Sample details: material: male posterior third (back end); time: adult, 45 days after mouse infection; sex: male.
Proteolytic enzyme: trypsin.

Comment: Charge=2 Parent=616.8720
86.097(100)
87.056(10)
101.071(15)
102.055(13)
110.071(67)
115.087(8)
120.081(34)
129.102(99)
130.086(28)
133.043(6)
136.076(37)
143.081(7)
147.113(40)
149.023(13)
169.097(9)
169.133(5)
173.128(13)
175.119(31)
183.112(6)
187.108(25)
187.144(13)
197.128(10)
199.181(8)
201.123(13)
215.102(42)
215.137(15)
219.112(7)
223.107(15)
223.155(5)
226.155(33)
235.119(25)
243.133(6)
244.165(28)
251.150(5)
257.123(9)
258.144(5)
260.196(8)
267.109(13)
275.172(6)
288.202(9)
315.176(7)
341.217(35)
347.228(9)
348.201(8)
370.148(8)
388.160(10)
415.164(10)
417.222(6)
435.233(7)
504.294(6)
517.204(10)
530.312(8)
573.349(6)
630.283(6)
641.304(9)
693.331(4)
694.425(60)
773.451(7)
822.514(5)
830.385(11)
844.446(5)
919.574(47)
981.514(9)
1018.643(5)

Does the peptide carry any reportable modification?
No.

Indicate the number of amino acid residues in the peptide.
It contains 11 residues.

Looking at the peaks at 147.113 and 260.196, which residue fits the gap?
The match is leucine or isoleucine (L/I): gap 113.083, residue mass 113.084.

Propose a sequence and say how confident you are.
VDVPKPHISIK
Certainty: confident
Also possible: none close

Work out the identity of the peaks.
86.097 -> L/I immonium; 110.071 -> H immonium; 129.102 -> y1-H2O+; 130.086 -> y1-NH3+; 147.113 -> y1+; 187.108 -> a2+; 215.102 -> b2+; 260.196 -> y2+; 347.228 -> y3+; 348.201 -> internal PHI; 435.233 -> internal PHIS; 573.349 -> internal PKPHI; 694.425 -> y6+; 822.514 -> y7+; 919.574 -> y8+; 1018.643 -> y9+
Probably mixed in: SYHELFNPPK (2+), giving 244.165 -> y2+; 341.217 -> y3+; 388.160 -> b3+; 517.204 -> b4+; 630.283 -> b5+; 981.514 -> y8+